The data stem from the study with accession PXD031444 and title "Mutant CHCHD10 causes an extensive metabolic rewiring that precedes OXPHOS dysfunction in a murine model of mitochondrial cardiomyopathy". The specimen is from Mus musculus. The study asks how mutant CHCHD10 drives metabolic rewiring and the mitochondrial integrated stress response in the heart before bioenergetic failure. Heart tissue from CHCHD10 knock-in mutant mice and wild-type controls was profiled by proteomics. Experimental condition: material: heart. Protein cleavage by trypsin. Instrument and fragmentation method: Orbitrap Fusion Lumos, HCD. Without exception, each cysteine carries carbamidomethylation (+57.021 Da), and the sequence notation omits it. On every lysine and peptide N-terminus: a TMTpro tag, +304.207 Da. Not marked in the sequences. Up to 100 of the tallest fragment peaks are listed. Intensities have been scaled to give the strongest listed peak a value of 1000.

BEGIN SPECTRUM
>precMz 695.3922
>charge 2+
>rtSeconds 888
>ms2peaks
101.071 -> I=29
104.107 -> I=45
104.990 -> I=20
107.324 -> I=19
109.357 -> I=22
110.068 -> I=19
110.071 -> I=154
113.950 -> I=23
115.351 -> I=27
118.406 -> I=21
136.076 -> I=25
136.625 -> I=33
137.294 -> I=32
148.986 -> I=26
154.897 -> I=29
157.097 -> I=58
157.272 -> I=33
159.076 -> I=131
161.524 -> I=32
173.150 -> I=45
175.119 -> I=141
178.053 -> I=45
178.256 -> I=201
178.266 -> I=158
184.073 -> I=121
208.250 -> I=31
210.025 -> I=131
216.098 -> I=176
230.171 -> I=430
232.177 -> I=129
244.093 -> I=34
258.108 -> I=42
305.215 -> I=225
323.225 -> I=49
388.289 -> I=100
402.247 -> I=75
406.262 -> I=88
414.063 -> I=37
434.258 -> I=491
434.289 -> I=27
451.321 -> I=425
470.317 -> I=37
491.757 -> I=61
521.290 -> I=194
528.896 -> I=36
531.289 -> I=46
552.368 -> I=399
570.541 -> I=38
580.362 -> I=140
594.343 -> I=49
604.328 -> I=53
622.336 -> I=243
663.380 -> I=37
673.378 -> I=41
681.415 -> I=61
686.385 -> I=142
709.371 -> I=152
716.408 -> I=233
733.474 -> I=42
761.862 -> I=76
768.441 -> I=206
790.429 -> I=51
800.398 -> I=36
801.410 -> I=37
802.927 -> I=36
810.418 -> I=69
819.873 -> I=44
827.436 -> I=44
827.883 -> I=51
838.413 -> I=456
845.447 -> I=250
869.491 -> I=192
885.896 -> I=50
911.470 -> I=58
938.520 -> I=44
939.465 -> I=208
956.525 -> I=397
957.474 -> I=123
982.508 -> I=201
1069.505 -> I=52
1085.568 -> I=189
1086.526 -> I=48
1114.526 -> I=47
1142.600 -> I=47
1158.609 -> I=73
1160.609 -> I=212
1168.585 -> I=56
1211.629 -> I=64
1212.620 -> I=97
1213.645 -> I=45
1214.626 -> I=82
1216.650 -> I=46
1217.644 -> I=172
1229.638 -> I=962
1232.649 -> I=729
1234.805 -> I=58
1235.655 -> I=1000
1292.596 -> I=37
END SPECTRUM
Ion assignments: 434.258: b1, 838.413: b5, 451.321: y1, 552.368: y2, 956.525: y6, 622.336: b3, 305.215: whole tag, 939.465: b6, 768.441: y4, 521.290: b2, 869.491: y5, 709.371: b4, 686.385: precursor-H2O++, 406.262: a1, 810.418: a5, 681.415: y3, 911.470: a6, 604.328: b3-H2O, 594.343: a3, 938.520: y6-H2O, 434.289: y1-NH3
Putative peptide: ESTSETK (firm, 99%)
Theoretical neutral mass: 1388.7644 Da | Error: +3.9 ppm | Matched intensity: 33% | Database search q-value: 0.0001 | Residues whose order the peaks leave open: none